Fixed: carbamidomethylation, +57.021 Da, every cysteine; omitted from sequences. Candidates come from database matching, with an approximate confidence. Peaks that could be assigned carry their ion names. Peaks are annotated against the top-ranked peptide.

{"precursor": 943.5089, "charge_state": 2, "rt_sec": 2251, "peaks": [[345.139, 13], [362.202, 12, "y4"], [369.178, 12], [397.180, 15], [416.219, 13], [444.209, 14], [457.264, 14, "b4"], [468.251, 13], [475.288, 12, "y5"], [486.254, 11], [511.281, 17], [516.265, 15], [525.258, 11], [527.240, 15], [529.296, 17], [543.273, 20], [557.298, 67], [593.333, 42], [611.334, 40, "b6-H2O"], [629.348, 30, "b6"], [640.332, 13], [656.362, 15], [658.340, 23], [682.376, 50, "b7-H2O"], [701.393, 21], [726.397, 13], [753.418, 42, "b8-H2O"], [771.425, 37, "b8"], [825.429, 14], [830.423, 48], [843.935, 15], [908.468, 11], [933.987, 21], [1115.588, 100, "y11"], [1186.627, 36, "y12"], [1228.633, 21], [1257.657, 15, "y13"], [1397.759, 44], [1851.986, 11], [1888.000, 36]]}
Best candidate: TIIETAAAPTEAEIIASGK
Estimated confidence: good
Mods: none | Elemental formula: C82H140N20O30 | Calculated monoisotopic mass: 1885.0044 Da | Mass error: -0.6 ppm | Explained intensity: 39% | Backbone bonds with an ion: 6 of 18 | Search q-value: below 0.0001 | Source protein: Cell division protein DipM (dipM, A0A0H3C9Q9) | Organism: Caulobacter vibrioides | Measured neutral mass: 1885.003 Da | Residues the ladder does not order: T1-E4, T5-A6, P9-I14, A16-K19

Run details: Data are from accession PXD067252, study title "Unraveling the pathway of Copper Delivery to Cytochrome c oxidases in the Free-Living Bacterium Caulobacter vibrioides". The sample under study is from Caulobacter vibrioides NA1000. The sample: strain: NA1000; material: whole cells. Cleaved with trypsin. MS/MS acquired on timsTOF Pro.